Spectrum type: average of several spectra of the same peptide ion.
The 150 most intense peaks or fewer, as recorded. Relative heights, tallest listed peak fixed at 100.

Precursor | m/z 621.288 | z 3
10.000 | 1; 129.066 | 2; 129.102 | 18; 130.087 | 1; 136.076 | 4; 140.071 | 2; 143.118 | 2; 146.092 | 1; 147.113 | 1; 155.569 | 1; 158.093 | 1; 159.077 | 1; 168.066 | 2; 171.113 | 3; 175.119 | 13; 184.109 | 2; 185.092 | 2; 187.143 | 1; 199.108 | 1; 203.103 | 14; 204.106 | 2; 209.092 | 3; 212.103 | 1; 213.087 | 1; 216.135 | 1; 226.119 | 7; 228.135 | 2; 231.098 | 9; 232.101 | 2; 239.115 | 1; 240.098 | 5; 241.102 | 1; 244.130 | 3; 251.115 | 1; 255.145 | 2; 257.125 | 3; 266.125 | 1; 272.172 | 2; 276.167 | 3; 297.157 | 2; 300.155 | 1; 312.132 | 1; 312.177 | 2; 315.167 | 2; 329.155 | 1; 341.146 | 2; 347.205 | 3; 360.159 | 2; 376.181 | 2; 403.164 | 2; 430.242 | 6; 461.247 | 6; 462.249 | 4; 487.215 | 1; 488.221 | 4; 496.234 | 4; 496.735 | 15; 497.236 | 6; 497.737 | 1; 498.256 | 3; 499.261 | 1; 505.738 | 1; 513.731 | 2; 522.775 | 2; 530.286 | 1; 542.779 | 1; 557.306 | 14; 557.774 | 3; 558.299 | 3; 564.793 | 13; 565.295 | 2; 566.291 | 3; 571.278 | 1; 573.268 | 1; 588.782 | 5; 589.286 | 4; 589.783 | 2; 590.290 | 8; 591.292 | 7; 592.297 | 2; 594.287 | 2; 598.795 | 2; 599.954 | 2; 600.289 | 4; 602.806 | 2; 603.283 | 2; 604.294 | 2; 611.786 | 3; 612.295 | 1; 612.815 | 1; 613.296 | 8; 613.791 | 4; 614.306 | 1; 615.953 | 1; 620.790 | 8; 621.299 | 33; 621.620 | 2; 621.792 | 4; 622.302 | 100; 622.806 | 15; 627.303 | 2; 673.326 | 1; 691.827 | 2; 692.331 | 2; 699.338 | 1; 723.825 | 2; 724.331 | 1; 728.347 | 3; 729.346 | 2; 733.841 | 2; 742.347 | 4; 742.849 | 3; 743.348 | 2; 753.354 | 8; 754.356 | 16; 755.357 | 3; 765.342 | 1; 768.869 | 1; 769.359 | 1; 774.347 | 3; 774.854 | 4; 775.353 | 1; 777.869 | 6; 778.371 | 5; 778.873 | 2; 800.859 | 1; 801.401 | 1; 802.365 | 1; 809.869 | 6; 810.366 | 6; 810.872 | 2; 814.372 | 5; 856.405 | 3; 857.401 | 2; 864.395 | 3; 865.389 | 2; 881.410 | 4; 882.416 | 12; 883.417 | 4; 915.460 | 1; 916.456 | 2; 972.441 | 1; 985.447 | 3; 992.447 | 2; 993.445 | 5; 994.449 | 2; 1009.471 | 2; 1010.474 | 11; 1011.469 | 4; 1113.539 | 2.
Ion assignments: y1 = 175.119, y2 = 312.177, y3 = 498.256, y4 = 627.303, y5 = 728.347, y6 = 856.405, y7 = 985.447, y8 = 1113.539, y11++ = 723.825, y12++ = 774.347, y13++ = 809.869, b2 = 244.130, b3 = 315.167, y11-CH4SO++ = 691.827, y12-CH4SO++ = 742.347, y12-H2O++ = 765.342, y13-CH4SO++ = 777.869, y13-H2O++ = 800.859, b2-H2O = 226.119, b3-H2O = 297.157, a2 = 216.135, p-CH4SO+++ = 599.954, y3 M+1 = 499.261, y11-CH4SO++ M+1 = 692.331, y11++ M+1 = 724.331, y5 M+1 = 729.346, y12-CH4SO++ M+1 = 742.849, y12-CH4SO++ M+2 = 743.348, y12++ M+1 = 774.854, y12++ M+2 = 775.353, y13-CH4SO++ M+1 = 778.371, y13-CH4SO++ M+2 = 778.873, y13++ M+1 = 810.366, y13++ M+2 = 810.872, y6 M+1 = 857.401
ID: DKATGEM[+15.9949]KEQTEWHR, 0.99
Formula: C77H120N24O28S; Theoretical neutral mass: 1860.8425 Da; Bond coverage: 11 of 14; From protein: Single-stranded DNA-binding protein (ssb, P0AGE0); Location: 43-57; Taxon: Escherichia coli; Residues the ladder does not order: D1-K2, G5-M7

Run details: Organism of origin: Escherichia coli. The peptide ions were fragmented by HCD.